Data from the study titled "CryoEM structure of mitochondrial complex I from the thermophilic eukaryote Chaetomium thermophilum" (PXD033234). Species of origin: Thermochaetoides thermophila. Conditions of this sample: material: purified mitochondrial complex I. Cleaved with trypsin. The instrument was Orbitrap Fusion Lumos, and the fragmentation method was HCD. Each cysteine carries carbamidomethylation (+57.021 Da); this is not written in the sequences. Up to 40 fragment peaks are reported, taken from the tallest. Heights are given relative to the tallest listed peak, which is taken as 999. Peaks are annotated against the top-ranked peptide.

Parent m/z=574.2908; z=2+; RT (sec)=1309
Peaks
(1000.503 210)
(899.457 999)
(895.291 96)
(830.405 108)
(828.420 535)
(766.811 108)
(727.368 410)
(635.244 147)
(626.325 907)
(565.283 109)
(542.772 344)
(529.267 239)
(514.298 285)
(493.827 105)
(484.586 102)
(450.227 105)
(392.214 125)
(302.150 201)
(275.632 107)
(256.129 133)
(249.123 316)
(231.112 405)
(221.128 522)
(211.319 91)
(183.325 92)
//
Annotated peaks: 392.21 (y4); 529.27 (y5 +H); 626.33 (y6 +P); 727.37 (y7 +T); 828.42 (y8 +T); 899.46 (y9 +A); 450.23 (y9^2); 1000.50 (y10 +T); 249.12 (b2 +FT); 231.11 (b2-H2O); 302.15 (b3-H2O); 221.13 (a2); 565.28 (prec-H2O^2)
Potential peptides:
  FTATTPHASSK 99%
Mods: none
Elemental formula: C50H78N14O17
Monoisotopic mass: 1146.5669 Da
Mass error: +0.1 ppm
Matched intensity: 75%
Bonds covered: 7 of 10
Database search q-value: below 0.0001
Protein match: Cytochrome oxidase c assembly-domain-containing protein (CTHT_0044980, G0S990)
Position in protein: 24-34
Measured neutral mass: 1146.567 Da